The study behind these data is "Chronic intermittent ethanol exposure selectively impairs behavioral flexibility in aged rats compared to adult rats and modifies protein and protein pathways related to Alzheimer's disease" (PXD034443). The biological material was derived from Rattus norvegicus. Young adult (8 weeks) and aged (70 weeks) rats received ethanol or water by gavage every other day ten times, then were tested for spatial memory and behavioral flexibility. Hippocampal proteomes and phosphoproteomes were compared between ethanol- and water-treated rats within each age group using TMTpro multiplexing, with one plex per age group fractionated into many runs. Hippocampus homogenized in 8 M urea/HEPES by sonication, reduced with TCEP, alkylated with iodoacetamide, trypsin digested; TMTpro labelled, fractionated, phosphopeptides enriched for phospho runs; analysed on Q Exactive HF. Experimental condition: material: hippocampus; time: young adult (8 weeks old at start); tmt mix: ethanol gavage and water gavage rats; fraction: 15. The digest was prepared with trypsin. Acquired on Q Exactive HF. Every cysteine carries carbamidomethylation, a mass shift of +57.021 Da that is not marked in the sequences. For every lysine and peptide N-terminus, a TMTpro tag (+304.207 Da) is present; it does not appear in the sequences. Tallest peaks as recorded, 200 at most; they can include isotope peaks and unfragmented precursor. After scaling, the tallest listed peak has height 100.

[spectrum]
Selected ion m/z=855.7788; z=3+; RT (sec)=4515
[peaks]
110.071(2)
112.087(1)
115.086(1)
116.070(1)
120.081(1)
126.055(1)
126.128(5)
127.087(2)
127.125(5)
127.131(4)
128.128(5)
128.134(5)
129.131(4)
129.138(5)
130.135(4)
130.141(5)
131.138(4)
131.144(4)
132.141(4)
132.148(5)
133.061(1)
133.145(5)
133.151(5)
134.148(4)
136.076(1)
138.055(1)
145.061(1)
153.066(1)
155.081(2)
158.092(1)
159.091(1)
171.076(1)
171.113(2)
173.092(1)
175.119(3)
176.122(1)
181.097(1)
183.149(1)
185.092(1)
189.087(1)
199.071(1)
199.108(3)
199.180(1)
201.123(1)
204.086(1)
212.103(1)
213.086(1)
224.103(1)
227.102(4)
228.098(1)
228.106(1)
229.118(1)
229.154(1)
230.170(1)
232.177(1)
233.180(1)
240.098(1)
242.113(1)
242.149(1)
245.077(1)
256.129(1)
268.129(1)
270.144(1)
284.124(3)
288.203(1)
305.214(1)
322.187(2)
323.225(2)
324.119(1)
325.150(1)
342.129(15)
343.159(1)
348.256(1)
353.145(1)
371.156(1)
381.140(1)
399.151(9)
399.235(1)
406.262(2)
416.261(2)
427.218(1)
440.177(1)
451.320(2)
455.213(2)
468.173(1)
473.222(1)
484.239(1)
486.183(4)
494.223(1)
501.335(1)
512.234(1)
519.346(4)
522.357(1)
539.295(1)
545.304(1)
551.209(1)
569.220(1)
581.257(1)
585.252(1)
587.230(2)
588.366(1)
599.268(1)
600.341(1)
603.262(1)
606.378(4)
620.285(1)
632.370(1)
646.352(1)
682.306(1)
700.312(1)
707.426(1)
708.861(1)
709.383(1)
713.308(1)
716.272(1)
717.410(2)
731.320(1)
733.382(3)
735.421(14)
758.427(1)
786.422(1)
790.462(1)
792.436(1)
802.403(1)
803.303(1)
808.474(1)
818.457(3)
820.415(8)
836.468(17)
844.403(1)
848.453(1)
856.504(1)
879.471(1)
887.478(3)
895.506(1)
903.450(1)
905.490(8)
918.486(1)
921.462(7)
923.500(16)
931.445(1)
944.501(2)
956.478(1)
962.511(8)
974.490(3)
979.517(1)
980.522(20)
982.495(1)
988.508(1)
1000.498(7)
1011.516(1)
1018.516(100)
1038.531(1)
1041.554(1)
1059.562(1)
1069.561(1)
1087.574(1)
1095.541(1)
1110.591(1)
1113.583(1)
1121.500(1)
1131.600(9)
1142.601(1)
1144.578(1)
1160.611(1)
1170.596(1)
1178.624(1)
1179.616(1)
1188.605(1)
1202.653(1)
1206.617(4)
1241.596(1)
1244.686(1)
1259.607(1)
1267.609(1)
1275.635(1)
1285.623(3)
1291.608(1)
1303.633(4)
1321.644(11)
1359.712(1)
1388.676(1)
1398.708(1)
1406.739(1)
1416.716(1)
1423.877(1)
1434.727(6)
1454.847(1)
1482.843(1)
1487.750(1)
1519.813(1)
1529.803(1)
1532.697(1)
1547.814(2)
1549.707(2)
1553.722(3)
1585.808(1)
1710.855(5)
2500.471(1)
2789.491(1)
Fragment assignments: 175.119 y1 +R | 288.203 y2 +L | 416.261 y3 +Q | 545.304 y4 +E | 646.352 y5 +T | 733.382 y6 +S | 820.415 y7 +S | 921.462 y8 +T | 1018.516 y9 +P | 1131.600 y10 +I | 1244.686 y11 +L | 1359.712 y12 +D | 1585.808 y14 +PE | 406.262 b1 +T | 519.346 b2 +L | 606.378 b3 +S | 735.421 b4 +E | 836.468 b5 +T | 923.500 b6 +S | 980.522 b7 +G | 1206.617 b9 +PE | 1321.644 b10 +D | 1434.727 b11 +L | 1547.814 b12 +I | 158.092 y1-17 | 399.235 y3-17 | 802.403 y7-18 | 903.450 y8-18 | 1000.498 y9-18 | 1113.583 y10-18 | 501.335 b2-18 | 588.366 b3-18 | 717.410 b4-18 | 818.457 b5-18 | 905.490 b6-18 | 962.511 b7-18 | 1059.562 b8-18 | 1188.605 b9-18 | 1303.633 b10-18 | 1416.716 b11-18 | 1529.803 b12-18 | 707.426 a4 | 808.474 a5 | 895.506 a6 | 1178.624 a9 | 1406.739 a11 | 1519.813 a12 | 127.087 int. GP-28 | 145.061 int. SG | 155.081 int. GP | 171.076 int. TS-18 | 171.113 int. PT-28 | 181.097 int. PT-18 | 189.087 int. TS | 199.108 int. PT | 201.123 int. LS | 224.103 int. SGP-18 | 227.102 int. PE | 229.118 int. DL | 242.113 int. SGP | 242.149 int. QL | 245.077 int. ED | 284.124 int. GPE | 324.119 int. PED-18 | 342.129 int. PED | 343.159 int. TSGP | 371.156 int. SGPE | 399.151 int. GPED | 455.213 int. PEDL | 603.262 int. PTSSTE | 112.087 imm(R-17) | 305.214 tag ion | 126.128 reporter ion | 127.125 reporter ion | 127.131 reporter ion | 128.128 reporter ion | 128.134 reporter ion | 129.131 reporter ion | 129.138 reporter ion | 130.135 reporter ion | 130.141 reporter ion | 131.138 reporter ion | 131.144 reporter ion | 132.141 reporter ion | 132.148 reporter ion | 133.145 reporter ion | 133.151 reporter ion | 134.148 reporter ion | 176.122 y1+i | 228.106 int. PE+i
Best candidate: TLSETSGPEDLIPTSSTEQLR (confidence 99%)
PTMs: only the fixed ones | Calculated mass: 2564.3142 Da | Mass error: +0.1 ppm | Bonds covered: 19 of 20 | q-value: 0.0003 | Species: Rattus norvegicus | Precursor neutral mass: 2564.315 Da | Order not shown by the fragments: P8-E9